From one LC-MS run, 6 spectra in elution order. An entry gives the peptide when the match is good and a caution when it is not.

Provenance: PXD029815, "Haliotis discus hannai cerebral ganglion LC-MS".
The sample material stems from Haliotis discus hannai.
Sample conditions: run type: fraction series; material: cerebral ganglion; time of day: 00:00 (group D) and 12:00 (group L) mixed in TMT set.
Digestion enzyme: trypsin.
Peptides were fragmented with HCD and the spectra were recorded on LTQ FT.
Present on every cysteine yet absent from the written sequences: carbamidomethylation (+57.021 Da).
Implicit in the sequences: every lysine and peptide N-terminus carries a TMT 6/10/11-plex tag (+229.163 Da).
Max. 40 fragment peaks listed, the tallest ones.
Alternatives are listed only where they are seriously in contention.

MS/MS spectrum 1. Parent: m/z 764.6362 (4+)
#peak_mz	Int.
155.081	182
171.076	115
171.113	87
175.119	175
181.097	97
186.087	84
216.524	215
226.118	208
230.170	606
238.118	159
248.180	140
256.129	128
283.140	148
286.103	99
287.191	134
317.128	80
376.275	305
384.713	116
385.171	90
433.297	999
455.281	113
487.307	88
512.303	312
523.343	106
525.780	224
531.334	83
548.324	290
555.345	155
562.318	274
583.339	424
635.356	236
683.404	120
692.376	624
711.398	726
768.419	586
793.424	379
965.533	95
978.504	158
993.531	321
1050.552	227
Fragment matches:
m/z 376.275: y1
m/z 433.297: y2
m/z 548.324: y3
m/z 635.356: y4
m/z 692.376: y5
m/z 793.424: y6
m/z 978.504: y8
m/z 287.191: b1
m/z 455.281: b3
m/z 512.303: b4
m/z 583.339: b5
m/z 711.398: b6
m/z 768.419: b7
m/z 993.531: b9
m/z 1050.552: b10
m/z 555.345: a5
m/z 683.404: a6
m/z 965.533: a9
m/z 155.081: int GP
m/z 171.113: int GL
m/z 186.087: int QG
m/z 226.118: int PQ
m/z 238.118: int GPT-H2O
m/z 256.129: int GPT
m/z 283.140: int QGP
m/z 317.128: int MGQ
m/z 385.171: int PTGE
m/z 230.170: intact tag
Top hit: GPAGAQGPQGPTGLSGPTGEMGQTGSDGK
Confidence: 99%

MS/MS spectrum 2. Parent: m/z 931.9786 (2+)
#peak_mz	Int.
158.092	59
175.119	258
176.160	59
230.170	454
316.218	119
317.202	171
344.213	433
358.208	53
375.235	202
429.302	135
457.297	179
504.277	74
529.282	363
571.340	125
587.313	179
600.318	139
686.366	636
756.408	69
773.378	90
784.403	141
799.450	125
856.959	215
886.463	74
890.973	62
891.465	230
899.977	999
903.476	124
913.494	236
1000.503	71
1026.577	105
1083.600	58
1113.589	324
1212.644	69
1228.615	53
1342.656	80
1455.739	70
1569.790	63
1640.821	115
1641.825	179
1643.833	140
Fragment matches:
m/z 175.119: y1
m/z 375.235: y3
m/z 504.277: y4
m/z 344.213: b1
m/z 457.297: b2
m/z 571.340: b3
m/z 686.366: b4
m/z 799.450: b5
m/z 913.494: b6
m/z 1026.577: b7
m/z 1083.600: b8
m/z 1212.644: b9
m/z 158.092: y1-NH3
m/z 358.208: y3-NH3
m/z 587.313: y5-CH4SO
m/z 773.378: y7-CH4SO
m/z 886.463: y8-CH4SO
m/z 1000.503: y9-CH4SO
m/z 1113.589: y10-CH4SO
m/z 1228.615: y11-CH4SO
m/z 1455.739: y13-CH4SO
m/z 1342.656: b10-NH3
m/z 316.218: a1
m/z 429.302: a2
m/z 899.977: precursor-CH4SO++
m/z 230.170: intact tag
Top hit: NLNDLNLGEM[Oxidation]ESLR
Confidence: 99%

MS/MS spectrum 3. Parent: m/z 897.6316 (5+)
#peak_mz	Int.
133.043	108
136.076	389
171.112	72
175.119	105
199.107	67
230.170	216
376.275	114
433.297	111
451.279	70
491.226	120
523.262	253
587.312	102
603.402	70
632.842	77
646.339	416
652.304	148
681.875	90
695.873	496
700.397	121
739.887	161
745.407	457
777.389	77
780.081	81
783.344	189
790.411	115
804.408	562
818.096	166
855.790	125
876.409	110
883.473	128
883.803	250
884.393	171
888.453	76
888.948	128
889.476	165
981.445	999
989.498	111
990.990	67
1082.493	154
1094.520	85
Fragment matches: no assignments
Top hit: none found

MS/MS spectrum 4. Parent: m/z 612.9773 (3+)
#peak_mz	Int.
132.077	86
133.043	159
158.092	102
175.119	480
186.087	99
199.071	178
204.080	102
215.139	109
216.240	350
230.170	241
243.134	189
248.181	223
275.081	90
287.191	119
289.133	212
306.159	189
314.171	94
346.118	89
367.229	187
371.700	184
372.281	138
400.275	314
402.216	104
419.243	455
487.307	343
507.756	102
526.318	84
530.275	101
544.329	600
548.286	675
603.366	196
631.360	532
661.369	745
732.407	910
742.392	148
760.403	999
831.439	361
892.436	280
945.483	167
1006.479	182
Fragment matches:
m/z 175.119: y1
m/z 306.159: y2
m/z 419.243: y3
m/z 548.286: y4
m/z 661.369: y5
m/z 732.407: y6
m/z 892.436: y7
m/z 1006.479: y8
m/z 287.191: b1
m/z 400.275: b2
m/z 487.307: b3
m/z 544.329: b4
m/z 631.360: b5
m/z 760.403: b6
m/z 831.439: b7
m/z 945.483: b8
m/z 158.092: y1-NH3
m/z 289.133: y2-NH3
m/z 402.216: y3-NH3
m/z 530.275: y4-H2O
m/z 526.318: b4-H2O
m/z 742.392: b6-H2O
m/z 372.281: a2
m/z 603.366: a5
m/z 186.087: int AN
m/z 215.139: int IE-CO
m/z 243.134: int IE
m/z 275.081: int NC
m/z 314.171: int AIE
m/z 346.118: int ANC
m/z 133.043: imm(C(cam))
m/z 230.170: intact tag
Top hit: GLSGSEANCAIELMR
Confidence: 99%

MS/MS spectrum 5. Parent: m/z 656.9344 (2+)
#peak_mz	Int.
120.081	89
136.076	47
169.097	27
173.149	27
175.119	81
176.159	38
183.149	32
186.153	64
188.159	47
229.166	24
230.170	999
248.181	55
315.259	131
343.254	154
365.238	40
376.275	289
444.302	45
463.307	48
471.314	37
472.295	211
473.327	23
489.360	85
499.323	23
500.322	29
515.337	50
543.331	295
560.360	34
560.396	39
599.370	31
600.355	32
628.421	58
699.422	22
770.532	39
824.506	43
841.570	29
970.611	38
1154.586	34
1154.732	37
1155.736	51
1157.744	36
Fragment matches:
m/z 376.275: y1
m/z 489.360: y2
m/z 560.396: y3
m/z 770.532: y5
m/z 841.570: y6
m/z 970.611: y7
m/z 343.254: b1
m/z 472.295: b2
m/z 543.331: b3
m/z 824.506: b6
m/z 315.259: a1
m/z 444.302: a2
m/z 515.337: a3
m/z 169.097: int PA
m/z 230.170: intact tag
Top hit: IEALPAIK
Confidence: 85%

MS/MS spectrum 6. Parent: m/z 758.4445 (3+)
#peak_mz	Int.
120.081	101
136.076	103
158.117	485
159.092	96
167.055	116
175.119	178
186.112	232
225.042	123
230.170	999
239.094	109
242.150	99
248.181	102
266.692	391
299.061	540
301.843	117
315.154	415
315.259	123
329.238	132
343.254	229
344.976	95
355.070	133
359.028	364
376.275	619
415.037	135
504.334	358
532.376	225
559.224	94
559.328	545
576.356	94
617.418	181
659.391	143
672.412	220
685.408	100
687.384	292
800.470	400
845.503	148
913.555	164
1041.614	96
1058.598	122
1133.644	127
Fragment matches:
m/z 175.119: y1
m/z 532.376: y2
m/z 266.692: y2++
m/z 1133.644: y8
m/z 343.254: b1
m/z 559.328: b3
m/z 672.412: b4
m/z 800.470: b5
m/z 913.555: b6
m/z 1041.614: b7
m/z 315.259: a1
m/z 230.170: intact tag
Top hit: LSELQIQVTALSNDKR
Confidence: 98%